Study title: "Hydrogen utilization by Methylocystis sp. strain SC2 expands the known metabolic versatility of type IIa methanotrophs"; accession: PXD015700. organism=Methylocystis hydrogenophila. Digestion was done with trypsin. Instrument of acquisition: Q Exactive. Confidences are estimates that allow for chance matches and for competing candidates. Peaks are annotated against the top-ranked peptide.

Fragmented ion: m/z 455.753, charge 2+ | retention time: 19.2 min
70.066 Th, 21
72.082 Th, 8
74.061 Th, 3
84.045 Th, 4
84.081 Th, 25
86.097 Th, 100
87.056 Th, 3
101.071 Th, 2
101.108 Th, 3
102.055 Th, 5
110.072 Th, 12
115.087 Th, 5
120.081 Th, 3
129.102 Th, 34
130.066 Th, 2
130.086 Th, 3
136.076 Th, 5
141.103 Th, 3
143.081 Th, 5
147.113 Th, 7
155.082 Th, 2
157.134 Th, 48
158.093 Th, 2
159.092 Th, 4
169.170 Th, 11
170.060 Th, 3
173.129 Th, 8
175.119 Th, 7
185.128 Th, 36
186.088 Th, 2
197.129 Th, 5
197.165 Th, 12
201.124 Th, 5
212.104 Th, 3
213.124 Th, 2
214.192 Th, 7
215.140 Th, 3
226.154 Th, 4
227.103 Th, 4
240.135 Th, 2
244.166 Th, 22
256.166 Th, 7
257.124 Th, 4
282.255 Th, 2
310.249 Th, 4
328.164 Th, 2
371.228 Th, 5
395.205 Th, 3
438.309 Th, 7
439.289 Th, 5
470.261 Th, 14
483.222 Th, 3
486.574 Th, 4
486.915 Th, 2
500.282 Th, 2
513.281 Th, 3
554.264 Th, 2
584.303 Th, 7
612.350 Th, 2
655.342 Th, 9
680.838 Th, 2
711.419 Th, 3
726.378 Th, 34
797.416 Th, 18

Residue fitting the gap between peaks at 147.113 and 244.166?
The gap amounts to 97.053; the matching residue is proline (P) at residue mass 97.053.

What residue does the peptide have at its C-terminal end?
The residue is lysine (K).

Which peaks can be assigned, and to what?
147.11: y1
244.17: y2
470.26: y4
584.30: y5
655.34: y6
726.38: y7
797.42: y8
185.13: b2
256.17: b3
129.10: y1-H2O
130.09: y1-NH3
226.15: y2-H2O
157.13: a2
115.09: int. AA-CO
143.08: int. AA
158.09: int. AN-CO
186.09: int. AN
212.10: int. NP
227.10: int. PE
257.12: int. AAN
328.16: int. AAAN
70.07: imm. P
84.05: imm. E-H2O
84.08: imm. K-NH3
86.10: imm. L/I
87.06: imm. N
101.11: imm. K
102.06: imm. E

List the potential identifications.
- LAAANPEPK (secure)